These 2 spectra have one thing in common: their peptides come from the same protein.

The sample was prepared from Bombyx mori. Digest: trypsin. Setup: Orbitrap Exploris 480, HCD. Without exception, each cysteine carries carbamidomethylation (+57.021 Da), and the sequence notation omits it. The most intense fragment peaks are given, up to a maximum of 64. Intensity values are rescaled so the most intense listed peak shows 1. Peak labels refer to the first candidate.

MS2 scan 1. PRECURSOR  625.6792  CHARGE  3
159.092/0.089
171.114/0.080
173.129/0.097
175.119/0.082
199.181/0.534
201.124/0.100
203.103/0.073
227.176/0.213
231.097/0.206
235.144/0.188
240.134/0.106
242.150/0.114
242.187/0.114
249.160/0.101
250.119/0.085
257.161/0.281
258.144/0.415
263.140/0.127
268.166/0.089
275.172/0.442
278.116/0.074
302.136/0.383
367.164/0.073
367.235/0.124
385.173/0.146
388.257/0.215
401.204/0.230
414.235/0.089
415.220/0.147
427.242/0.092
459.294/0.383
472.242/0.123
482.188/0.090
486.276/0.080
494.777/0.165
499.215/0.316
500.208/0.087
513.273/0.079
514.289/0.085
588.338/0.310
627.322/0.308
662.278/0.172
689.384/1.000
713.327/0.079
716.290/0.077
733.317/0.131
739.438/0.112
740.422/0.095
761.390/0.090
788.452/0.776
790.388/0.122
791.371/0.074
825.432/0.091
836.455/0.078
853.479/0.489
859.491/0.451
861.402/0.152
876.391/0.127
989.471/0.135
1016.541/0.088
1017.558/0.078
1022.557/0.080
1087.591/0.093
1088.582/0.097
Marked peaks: y2+ +QK at 275.172, y3+ +I at 388.257, y4+ +A at 459.294, y5+ +E at 588.338, y6+ +T at 689.384, y7+ +V at 788.452, y8+ +A at 859.491, y9+ +Y at 1022.557, b2+ +LL at 227.176, b7+ at 739.438, b8+ +N at 853.479, b8++ at 427.242, b9+ +Y at 1016.541, b10+ +A at 1087.591, y2-H2O+ at 257.161, y2-NH3+ at 258.144, b8-NH3+ at 836.455, a2+ at 199.181, int(AV) at 171.114, int(VT-CO) at 173.129, int(VT) at 201.124, int(TE-CO) at 203.103, int(TE) at 231.097, int(IQ) at 242.150, int(LK) at 242.187, int(NY-CO) at 250.119, int(NY) at 278.116, int(TEA) at 302.136, int(PGTE) at 385.173, int(AVTE) at 401.204, int(TEAI) at 415.220, int(PGTEN) at 499.215, int(PGTENY) at 662.278
Proposed peptide: LLKPGTENYAVTEAIQK
Probability: 99%

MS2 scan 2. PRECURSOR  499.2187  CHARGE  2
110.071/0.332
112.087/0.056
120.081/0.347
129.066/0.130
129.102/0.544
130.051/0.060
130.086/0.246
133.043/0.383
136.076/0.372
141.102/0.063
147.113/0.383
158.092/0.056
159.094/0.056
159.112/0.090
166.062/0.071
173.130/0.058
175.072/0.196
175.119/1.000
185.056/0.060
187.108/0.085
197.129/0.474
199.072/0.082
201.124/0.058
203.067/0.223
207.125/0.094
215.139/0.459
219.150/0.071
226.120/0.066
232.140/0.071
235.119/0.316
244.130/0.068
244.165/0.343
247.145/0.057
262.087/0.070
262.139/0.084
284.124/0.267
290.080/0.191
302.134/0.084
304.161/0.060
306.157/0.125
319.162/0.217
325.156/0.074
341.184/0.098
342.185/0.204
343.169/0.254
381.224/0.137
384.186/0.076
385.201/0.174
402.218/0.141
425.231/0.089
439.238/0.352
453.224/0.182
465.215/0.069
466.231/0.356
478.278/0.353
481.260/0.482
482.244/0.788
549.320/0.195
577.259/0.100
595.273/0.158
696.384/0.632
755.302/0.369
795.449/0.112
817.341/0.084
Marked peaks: y1+ +K at 147.113, y2+ +D at 262.139, y3+ +G at 319.162, y4+ +F at 466.231, y5+ +E at 595.273, y6+ +C at 755.302, y1-H2O+ at 129.102, y1-NH3+ at 130.086, y2-H2O+ at 244.130, y3-NH3+ at 302.134, y5-H2O+ at 577.259, a2+ at 215.139, Imm-F at 120.081, Imm-C(cam) at 133.043
Proposed peptide: EICEFGDK
Probability: 99%
Probably mixed in: DSVFAPHPK (2+, m/z 499.26): b2+ at 203.067, y2+ at 244.165, y3+ at 381.224, y4+ at 478.278, y6+ at 696.384, y7+ at 795.449

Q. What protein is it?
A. Peptidase M24 domain-containing protein (101746307, A0A8R2AWE7).

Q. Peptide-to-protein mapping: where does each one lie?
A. EICEFGDK (46-53), LLKPGTENYAVTEAIQK (152-168).

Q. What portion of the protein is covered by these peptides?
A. Of 379 residues, they cover 25 (7%).